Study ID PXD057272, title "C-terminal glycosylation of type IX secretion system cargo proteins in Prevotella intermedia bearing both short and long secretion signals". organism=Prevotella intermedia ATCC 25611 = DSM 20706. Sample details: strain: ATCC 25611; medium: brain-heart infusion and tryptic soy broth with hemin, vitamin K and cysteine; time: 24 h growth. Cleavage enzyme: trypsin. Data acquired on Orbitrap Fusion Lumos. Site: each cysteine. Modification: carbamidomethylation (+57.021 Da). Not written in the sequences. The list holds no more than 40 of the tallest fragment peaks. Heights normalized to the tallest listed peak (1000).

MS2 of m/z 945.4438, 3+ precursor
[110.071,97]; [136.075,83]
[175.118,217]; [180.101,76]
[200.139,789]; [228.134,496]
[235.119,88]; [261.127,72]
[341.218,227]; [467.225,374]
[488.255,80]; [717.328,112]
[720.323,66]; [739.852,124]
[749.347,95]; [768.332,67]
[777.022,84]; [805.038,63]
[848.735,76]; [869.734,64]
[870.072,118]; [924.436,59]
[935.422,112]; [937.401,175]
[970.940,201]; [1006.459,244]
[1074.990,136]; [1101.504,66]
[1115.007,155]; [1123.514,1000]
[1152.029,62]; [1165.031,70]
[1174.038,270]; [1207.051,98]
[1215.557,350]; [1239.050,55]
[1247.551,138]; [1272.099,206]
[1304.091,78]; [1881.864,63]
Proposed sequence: NIIM(+15.99)TPHAAEFDRLNGTPSNGDYER (prob. 0.99)
Molecular formula: C120H184N36O42S
Monoisotopic mass: 2833.3090 Da
Precursor mass error: +0.2 ppm
Explained intensity: 86%
Bonds covered: 12 of 24
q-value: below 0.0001
Precursor neutral mass: 2833.310 Da
Residues whose order the peaks leave open: N1-I2, E10-D12, R13-T17, P18-D22, Y23-E24
Fragment annotation:
ion	m/z
imm H	110.071
imm Y	136.075
y1	175.118
a2	200.139
b2	228.134
int PH	235.119
int IM(+15.99)	261.127
b3	341.218
y3	467.225
b4	488.255
y13^2	739.852
y23^3	869.734
y23^3 iso1	870.072
y16^2	935.422
y8	937.401
y17^2	970.940
y18^2	1006.459
y19^2	1074.990
y20-NH3^2	1115.007
y20^2	1123.514
y21-H2O^2	1165.031
y21^2	1174.038
y22-CH4SO^2	1215.557
y22-NH3^2	1239.050
y22^2	1247.551
y23-CH4SO^2	1272.099
y23^2	1304.091